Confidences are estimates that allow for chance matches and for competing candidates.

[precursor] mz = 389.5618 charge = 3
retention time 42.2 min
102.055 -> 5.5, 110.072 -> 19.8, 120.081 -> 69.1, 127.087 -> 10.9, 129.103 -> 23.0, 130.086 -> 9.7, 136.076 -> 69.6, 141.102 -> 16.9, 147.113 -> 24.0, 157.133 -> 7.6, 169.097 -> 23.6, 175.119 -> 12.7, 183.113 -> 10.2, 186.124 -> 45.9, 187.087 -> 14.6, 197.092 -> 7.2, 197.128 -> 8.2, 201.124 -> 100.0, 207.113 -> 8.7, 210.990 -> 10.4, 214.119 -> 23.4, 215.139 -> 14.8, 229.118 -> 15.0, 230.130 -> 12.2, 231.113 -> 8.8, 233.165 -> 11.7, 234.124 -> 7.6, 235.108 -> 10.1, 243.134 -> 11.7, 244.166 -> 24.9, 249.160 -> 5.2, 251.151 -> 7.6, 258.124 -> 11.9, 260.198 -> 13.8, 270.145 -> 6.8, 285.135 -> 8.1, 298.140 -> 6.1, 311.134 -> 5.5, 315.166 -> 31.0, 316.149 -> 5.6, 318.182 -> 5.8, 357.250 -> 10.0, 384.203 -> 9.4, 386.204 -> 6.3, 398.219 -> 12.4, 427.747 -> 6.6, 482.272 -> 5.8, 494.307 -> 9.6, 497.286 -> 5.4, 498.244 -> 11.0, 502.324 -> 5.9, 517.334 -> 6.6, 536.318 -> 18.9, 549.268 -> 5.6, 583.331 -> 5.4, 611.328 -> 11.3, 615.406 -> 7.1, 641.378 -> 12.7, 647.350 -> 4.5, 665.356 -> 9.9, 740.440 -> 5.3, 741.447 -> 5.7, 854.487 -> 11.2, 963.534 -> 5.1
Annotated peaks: 120.081 (imm(F)), 186.124 (a2), 244.166 (y2), 147.113 (y1), 214.119 (b2), 129.103 (y1-H2O), 110.072 (imm(H)), 641.378 (y5), 398.219 (internal FHL), 854.487 (y7), 498.244 (internal NVFH), 357.250 (y3), 130.086 (y1-NH3), 494.307 (y4), 384.203 (internal VFH), 197.092 (b2-NH3), 427.747 (y7++), 497.286 (internal VFHL), 740.440 (y6)
Match: VNVNVFHLPK
Assignment confidence: 99%
Other contenders: n/a
Modified residues: none
Chemical formula: C55H87N15O13
Calculated monoisotopic mass: 1165.6608 Da
Precursor mass error: +2.4 ppm
Matched intensity: 36%
Backbone bonds with an ion: 8 of 9
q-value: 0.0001
Cleavage: one end was not made by the enzyme
Order not shown by the fragments: V1-N2

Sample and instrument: Taxon: Actinia fragacea. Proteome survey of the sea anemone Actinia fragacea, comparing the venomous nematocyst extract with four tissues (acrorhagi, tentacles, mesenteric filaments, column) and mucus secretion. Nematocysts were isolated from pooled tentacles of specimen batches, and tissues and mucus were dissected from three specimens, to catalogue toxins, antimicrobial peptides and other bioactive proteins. Experimental condition: extract: SDT buffer protein extract, trypsin digest. Cleavage enzyme: trypsin. Instrument: Q Exactive HF; fragmentation: HCD.